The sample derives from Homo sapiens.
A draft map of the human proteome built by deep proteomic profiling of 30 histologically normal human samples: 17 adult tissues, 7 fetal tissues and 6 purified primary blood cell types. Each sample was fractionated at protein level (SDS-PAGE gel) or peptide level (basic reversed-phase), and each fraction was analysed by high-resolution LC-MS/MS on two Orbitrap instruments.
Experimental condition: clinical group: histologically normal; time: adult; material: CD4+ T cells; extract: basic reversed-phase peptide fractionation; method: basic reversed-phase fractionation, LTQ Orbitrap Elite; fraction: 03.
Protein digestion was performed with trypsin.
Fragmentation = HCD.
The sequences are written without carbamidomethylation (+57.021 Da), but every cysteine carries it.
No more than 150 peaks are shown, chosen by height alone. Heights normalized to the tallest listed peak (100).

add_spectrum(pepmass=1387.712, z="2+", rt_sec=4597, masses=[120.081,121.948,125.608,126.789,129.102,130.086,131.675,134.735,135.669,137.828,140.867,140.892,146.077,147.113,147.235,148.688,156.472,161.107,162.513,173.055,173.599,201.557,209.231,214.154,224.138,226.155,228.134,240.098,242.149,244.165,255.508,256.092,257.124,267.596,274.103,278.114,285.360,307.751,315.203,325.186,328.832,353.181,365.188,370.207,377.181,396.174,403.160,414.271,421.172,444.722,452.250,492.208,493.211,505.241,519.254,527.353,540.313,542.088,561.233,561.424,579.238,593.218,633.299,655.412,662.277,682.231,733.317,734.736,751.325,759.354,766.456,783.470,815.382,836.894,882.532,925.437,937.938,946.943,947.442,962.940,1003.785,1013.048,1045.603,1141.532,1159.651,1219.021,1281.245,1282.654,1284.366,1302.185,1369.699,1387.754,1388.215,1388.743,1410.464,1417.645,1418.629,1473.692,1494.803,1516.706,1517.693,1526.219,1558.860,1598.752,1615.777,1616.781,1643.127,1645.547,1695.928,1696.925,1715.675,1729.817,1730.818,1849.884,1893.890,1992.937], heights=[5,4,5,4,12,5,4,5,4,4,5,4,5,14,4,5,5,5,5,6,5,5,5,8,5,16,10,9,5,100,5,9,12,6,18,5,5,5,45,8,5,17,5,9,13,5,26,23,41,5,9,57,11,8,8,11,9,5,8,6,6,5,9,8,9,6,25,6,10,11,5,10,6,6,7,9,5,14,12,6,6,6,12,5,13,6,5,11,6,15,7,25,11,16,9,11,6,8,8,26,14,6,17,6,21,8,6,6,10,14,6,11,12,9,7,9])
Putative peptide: [Carbamyl]-ETFASTASQLHSNVVNYVQQIVAPK (confidence 0.99)
Elemental formula: C122H192N34O40
Explained intensity: 61%
Taxon: Homo sapiens
Neutral mass: 2773.409 Da
Peaks accounted for:
| m/z | ion |
|---|---|
| 120.081 | Imm-F |
| 129.102 | y1-H2O |
| 130.086 | y1-NH3 |
| 147.113 | y1 |
| 173.055 | b1 |
| 214.154 | int. QL-CO |
| 226.155 | y2-H2O |
| 228.134 | int. VQ |
| 242.149 | int. QL |
| 244.165 | y2 |
| 256.092 | b2-H2O |
| 257.124 | int. QQ |
| 274.103 | b2 |
| 278.114 | int. NY |
| 315.203 | y3 |
| 370.207 | int. QQI |
| 377.181 | int. VNY |
| 403.160 | b3-H2O |
| 414.271 | y4 |
| 421.172 | b3 |
| 492.208 | b4 |
| 493.211 | b4+i |
| 505.241 | int. NYVQ |
| 519.254 | int. YVQQ |
| 527.353 | y5 |
| 561.233 | b5-H2O |
| 579.238 | b5 |
| 655.412 | y6 |
| 662.277 | b6-H2O |
| 733.317 | b7-H2O |
| 751.325 | b7 |
| 783.470 | y7 |
| 882.532 | y8 |
| 937.938 | b17-H2O^2 |
| 946.943 | b17^2 |
| 947.442 | b17^2+i |
| 1045.603 | y9 |
| 1159.651 | y10 |
| 1417.645 | b13 |
| 1516.706 | b14 |
| 1558.860 | y14 |
| 1598.752 | b15-NH3 |
| 1615.777 | b15 |
| 1616.781 | b15+i |
| 1695.928 | y15 |
| 1696.925 | y15+i |
| 1729.817 | b16 |
| 1730.818 | b16+i |